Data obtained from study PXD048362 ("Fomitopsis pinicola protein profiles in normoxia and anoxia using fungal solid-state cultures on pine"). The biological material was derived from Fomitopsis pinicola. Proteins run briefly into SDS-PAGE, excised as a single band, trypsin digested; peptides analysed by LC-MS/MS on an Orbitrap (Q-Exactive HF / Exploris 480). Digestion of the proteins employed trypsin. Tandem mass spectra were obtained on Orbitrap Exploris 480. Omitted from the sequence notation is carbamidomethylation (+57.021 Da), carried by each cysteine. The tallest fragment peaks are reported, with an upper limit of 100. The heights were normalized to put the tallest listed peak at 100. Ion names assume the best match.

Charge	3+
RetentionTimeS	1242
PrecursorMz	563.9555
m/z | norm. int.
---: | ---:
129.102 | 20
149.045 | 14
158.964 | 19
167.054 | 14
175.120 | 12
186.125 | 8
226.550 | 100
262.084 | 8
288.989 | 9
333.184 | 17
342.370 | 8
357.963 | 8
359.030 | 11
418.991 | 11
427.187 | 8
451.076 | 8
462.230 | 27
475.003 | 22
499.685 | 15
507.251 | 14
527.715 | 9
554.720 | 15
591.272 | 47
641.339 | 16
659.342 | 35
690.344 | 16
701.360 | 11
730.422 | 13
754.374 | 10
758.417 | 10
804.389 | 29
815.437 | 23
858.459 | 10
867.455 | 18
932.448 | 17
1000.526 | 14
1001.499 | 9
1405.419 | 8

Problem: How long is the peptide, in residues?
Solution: Peptide length = 17 residues.

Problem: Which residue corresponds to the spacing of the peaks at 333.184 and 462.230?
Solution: The separation is 129.046, consistent with glutamate (E) at residue mass 129.043.

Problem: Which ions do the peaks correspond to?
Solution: y1 (175.12), y3 (333.18), y4 (462.23), y5 (591.27), y6 (690.34), y7 (804.39), y9 (932.45), b7 (659.34), b8 (758.42), b9 (815.44), b11 (1000.53), y10-H2O 2+ (507.25), b7-H2O (641.34), a8 (730.42)

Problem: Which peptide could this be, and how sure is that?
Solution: SRIAGSSVGANVEETGR
Match probability: 0.99

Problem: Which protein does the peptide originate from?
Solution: ATP synthase subunit alpha (DAEQUDRAFT_696683, A0A165MIZ7, Daedalea quercina), residues 49 to 65 (other genes whose proteins hold it: 1).

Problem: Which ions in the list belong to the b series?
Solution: b7, b8, b9 and b11.

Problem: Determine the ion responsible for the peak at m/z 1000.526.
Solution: The identity of the m/z 1000.526 peak is b11: the first 11 residues (SRIAGSSVGAN), charge 1+.